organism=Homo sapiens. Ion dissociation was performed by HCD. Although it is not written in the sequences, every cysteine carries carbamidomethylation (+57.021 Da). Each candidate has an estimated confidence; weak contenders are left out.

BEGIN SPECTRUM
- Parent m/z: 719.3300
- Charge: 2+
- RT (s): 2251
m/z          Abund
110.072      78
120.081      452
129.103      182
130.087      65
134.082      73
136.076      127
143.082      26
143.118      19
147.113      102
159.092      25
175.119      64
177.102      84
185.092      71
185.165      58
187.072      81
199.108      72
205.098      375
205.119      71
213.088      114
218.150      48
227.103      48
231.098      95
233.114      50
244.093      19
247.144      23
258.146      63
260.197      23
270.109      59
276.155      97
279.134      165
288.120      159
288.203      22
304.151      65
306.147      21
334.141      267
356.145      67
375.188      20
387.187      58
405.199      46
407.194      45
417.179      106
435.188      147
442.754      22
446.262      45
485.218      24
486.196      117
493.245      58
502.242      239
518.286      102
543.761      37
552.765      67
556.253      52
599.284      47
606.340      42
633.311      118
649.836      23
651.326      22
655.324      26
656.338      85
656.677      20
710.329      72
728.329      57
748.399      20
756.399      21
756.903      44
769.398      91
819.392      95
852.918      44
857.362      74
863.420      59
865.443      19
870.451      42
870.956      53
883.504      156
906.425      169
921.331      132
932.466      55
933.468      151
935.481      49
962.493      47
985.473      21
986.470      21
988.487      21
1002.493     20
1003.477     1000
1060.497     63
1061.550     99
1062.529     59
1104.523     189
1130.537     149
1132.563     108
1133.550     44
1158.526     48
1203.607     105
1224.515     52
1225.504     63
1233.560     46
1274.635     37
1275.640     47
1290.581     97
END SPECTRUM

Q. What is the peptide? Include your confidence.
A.
1) FGETPSWDLEQ(deam)K: 99%

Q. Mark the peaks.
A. imm(F) 120.081 | y1-H2O 129.103 | y1-NH3 130.087 | y1 147.113 | imm(W) 159.092 | a2 177.102 | int. PS 185.092 | int. GE 187.072 | int. TP 199.108 | b2 205.098 | int. ET-H2O 213.088 | int. ET 231.098 | y2-H2O 258.146 | int. GET-H2O 270.109 | y2 276.155 | int. GET 288.120 | a3 306.147 | b3 334.141 | y3-H2O 387.187 | y3 405.199 | a4 407.194 | b4-H2O 417.179 | b4 435.188 | y8²⁺ 502.242 | y4 518.286 | y9-H2O²⁺ 543.761 | y9²⁺ 552.765 | int. PSWDL 599.284 | y5 633.311 | precursor-H2O²⁺ 710.329 | int. PSWDLE 728.329 | y6 819.392 | y7 906.425 | y8-H2O 985.473 | y8-H2O iso1 986.470 | y8 1003.477 | y9 1104.523 | y10 1233.560 | y11 1290.581